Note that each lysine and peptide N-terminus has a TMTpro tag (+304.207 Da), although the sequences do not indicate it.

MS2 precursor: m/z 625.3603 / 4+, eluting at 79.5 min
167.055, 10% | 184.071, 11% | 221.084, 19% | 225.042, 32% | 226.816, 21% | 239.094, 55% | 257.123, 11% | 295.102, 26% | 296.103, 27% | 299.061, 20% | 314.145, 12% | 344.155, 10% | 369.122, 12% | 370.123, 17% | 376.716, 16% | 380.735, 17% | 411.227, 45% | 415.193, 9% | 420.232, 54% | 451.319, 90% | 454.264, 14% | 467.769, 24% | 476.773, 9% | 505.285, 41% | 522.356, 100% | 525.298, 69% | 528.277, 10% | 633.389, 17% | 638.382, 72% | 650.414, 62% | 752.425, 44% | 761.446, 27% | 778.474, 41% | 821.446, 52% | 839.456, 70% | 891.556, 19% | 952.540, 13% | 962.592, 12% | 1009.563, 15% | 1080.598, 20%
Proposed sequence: GYINSLGALTGGQALQQAK (99%)
Explained intensity: 61%; Bond coverage: 13 of 18; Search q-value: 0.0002
Assigned peaks: int QQ (257.123) | int GGQA (314.145) | int TGGQ (344.155) | y1 (451.319) | y2 (522.356) | b2 (525.298) | y3-NH3 (633.389) | b3 (638.382) | y3 (650.414) | b4 (752.425) | y4-NH3 (761.446) | y4 (778.474) | b5-H2O (821.446) | b5 (839.456) | y5 (891.556) | b6 (952.540) | y6 (962.592) | b7 (1009.563) | b8 (1080.598)

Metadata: Digestion was done with trypsin. Acquired on Orbitrap Fusion Lumos.